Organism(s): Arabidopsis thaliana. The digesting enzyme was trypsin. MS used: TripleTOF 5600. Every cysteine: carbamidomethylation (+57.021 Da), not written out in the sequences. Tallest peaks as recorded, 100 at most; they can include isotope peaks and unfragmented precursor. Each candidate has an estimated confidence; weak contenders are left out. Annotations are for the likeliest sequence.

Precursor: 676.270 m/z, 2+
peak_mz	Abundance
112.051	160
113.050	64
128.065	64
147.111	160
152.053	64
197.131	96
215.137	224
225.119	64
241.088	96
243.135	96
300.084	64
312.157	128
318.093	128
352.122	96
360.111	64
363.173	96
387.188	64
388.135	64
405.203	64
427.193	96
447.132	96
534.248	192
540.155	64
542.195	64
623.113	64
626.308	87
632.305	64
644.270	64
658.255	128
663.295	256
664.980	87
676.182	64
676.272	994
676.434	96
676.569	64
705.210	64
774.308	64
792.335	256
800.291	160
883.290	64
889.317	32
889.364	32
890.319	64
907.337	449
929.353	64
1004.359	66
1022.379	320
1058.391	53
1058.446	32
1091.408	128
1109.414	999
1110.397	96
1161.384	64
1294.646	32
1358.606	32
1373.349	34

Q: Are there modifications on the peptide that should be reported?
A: No reportable modification.

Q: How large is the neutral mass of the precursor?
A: The calculation (m/z − 1.00728) × 2 returns 1350.525 Da.

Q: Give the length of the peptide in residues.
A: 11 residues.

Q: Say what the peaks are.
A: 147.111 -> y1 +K, 405.203 -> y3 +EE, 534.248 -> y4 +E, 663.295 -> y5 +E, 792.335 -> y6 +E, 907.337 -> y7 +D, 1022.379 -> y8 +D, 1109.414 -> y9 +S, 243.135 -> b2 +EI, 387.188 -> y3-H2O, 774.308 -> y6-H2O, 889.364 -> y7-H2O, 890.319 -> y7-NH3, 1004.359 -> y8-H2O, 1091.408 -> y9-H2O, 312.157 -> b3-H2O, 800.291 -> b7-H2O, 929.353 -> b8-H2O, 1058.391 -> b9-H2O, 215.137 -> a2, 676.272 -> prec++, 300.084 -> int(SDD-H2O), 318.093 -> int(SDD), 388.135 -> int(EEE)

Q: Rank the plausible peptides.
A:
1. EISDDEEEEEK	confident, 99%

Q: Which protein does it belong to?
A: Heat shock protein 90-2 (HSP90-2, P55737), residues 217 to 227 (other genes whose proteins hold it: 10).